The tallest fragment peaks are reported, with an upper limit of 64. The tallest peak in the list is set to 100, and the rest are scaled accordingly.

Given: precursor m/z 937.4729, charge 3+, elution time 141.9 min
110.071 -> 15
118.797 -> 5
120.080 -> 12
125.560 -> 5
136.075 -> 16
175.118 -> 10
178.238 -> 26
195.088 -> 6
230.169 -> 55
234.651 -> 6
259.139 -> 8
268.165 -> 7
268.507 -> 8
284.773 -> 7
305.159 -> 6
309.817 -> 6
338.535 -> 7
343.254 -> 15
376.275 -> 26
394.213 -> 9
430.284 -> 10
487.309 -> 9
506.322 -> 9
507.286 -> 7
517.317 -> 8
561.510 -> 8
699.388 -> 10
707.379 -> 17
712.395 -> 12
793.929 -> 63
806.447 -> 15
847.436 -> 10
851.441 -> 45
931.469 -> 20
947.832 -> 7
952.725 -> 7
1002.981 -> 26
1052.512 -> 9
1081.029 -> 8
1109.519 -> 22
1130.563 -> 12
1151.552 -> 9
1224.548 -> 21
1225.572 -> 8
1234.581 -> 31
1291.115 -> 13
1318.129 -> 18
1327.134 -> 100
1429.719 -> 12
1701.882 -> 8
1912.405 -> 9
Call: (tmt)-LSSSENFDDYMK(tmt)EVGVGFATR (near certain, 99%)
Theoretical neutral mass: 2809.3998 Da | Mass error: -1.1 ppm | Matched intensity: 57% | Protein match: Cytosolic fatty-acid binding proteins domain-containing protein (FABP4, A0ABI7W7X0) | Location: 11-31 | Taxon: Felis catus | Order not shown by the fragments: S4-N6, F7-D8, M11-E13, G17-T20
Peak identities:
  793.929 y(12)(2+)
  230.169 intact tag
  851.441 y(13)(2+)
  1234.581 y(20)(2+)
  1002.981 b(13)(2+)
  1109.519 b(8)
  1224.548 b(9)
  931.469 prec-H2O(3+)
  707.379 y(7)
  136.075 imm. Y
  343.254 b(1)
  806.447 y(8)
  120.080 imm. F
  1130.563 b(16)(2+)
  712.395 y(11)(2+)
  430.284 b(2)
  175.118 y(1)
  847.436 b(6)
  487.309 int K(tmt)E
  1052.512 b(14)(2+)
  517.317 b(3)
  1081.029 b(15)(2+)
  259.139 y(2)-NH3
  1225.572 y(20)-H2O(2+)
  1701.882 y(13)

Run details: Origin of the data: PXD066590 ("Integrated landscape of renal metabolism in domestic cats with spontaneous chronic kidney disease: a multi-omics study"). Derived from Felis catus. The sample: material: kidney medulla. Digestion was done with trypsin. The mass spectrometer used for acquisition was Orbitrap Fusion Lumos.